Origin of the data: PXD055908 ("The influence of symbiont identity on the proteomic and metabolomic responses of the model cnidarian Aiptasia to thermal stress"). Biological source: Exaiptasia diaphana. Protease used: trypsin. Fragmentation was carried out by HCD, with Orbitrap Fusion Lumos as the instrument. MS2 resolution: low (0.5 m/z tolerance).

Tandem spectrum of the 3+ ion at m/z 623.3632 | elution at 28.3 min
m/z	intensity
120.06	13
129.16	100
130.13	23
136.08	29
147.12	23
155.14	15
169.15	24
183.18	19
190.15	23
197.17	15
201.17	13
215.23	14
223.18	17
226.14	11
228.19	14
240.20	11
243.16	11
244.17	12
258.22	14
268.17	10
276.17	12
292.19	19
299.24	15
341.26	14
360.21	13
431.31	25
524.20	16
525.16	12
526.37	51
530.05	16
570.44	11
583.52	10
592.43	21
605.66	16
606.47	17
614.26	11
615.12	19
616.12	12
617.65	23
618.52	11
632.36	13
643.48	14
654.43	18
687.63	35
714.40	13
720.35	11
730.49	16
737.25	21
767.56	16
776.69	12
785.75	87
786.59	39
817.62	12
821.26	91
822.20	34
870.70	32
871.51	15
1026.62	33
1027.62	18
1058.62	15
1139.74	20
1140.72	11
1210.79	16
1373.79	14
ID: KVAPVYAIGVRPNVQEK
ID confidence: firm, 99%
Close rivals: none found
Chemical formula: C85H142N24O23
Calculated monoisotopic mass: 1867.0680 Da
From protein: Uncharacterized protein (A0A913YK56)
Neutral mass: 1867.068 Da
Residues the ladder does not order: K1-V2, G9-R11, P12-Q15
Interpreted peaks:
y1	147.12
y2	276.17
y6	714.40
y9	1026.62
y10	1139.74
y10++	570.44
y11	1210.79
y12	1373.79
y12++	687.63
y13++	737.25
y14++	785.75
y14+++	524.20
y15++	821.26
b2	228.19
b3	299.24
y1-H2O	129.16
y2-H2O	258.22
y14-H2O++	776.69
y16++ or y7	870.70
Y immonium	136.08
y9 13C	1027.62
y10 13C	1140.72